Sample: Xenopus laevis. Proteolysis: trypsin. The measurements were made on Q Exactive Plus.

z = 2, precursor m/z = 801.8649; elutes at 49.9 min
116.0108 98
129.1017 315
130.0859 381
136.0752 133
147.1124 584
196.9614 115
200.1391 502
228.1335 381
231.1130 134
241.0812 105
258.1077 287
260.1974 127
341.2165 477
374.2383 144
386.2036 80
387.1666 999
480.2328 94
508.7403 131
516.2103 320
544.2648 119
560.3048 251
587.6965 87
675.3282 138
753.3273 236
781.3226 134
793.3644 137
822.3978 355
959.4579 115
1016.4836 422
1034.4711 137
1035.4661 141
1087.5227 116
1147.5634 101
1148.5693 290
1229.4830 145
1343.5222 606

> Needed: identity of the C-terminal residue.
Lysine, i.e. K.

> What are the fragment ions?
y1-H2O (129.1017), y1-NH3 (130.0859), y1 (147.1124), int NI-CO (200.1391), int NI (228.1335), a2 (231.1130), int QE (258.1077), y2 (260.1974), y3 (374.2383), b3 (387.1666), y8 2+ (480.2328), y9 2+ (508.7403), b4 (516.2103), y10 2+ (544.2648), y5 (560.3048), y6 (675.3282), a7 (753.3273), b7 (781.3226), prec-NH3 2+ (793.3644), y7 (822.3978), y8 (959.4579), y9 (1016.4836), y10 (1087.5227), b11 (1229.4830), b12 (1343.5222)

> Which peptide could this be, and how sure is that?
(-17.03)-QFQEAGHFDADNIK
Posterior probability: 0.99
Runners-up: none in contention